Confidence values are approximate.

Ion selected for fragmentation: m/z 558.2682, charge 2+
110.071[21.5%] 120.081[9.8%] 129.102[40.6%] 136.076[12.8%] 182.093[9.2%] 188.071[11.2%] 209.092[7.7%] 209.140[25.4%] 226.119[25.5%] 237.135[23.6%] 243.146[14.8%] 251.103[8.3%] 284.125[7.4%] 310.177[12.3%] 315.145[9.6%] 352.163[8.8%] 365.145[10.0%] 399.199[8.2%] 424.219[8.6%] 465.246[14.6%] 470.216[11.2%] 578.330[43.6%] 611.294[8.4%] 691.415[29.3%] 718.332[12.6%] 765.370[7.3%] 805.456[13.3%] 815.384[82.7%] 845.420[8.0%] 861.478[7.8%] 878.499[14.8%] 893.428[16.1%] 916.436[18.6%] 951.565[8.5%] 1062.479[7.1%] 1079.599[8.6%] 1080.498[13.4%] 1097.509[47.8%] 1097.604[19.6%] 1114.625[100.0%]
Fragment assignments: {"470.216": "y3", "718.332": "y5", "815.384": "y6", "916.436": "y7", "315.145": "y2-H2O", "182.093": "b2-H2O", "284.125": "b3-NH3", "765.370": "b7-H2O", "893.428": "b8-H2O", "611.294": "int PTFHQ", "110.071": "Imm-H", "120.081": "Imm-F"}
Ranking: {"QATPTFHQW": "confident, 99%"}
Mods: none; Monoisotopic mass: 1114.5196 Da; Precursor mass error: +2.0 ppm; Cleavages seen: 4 of 8; From protein: Ena/VASP-like protein (EVL, Q9UI08); Position in protein: 73-81; Precursor neutral mass: 1114.522 Da
Probable co-eluting peptide: HVDLLINKY (2+), giving b2 237.135, y2 310.177, b3 352.163, y3 424.219, b4 465.246, b5 578.330, b6 691.415, b7 805.456, y7 878.499

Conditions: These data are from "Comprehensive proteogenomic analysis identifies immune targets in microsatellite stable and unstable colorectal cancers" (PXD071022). Organism(s): Homo sapiens. Protease: none. Which instrument? Orbitrap Ascend.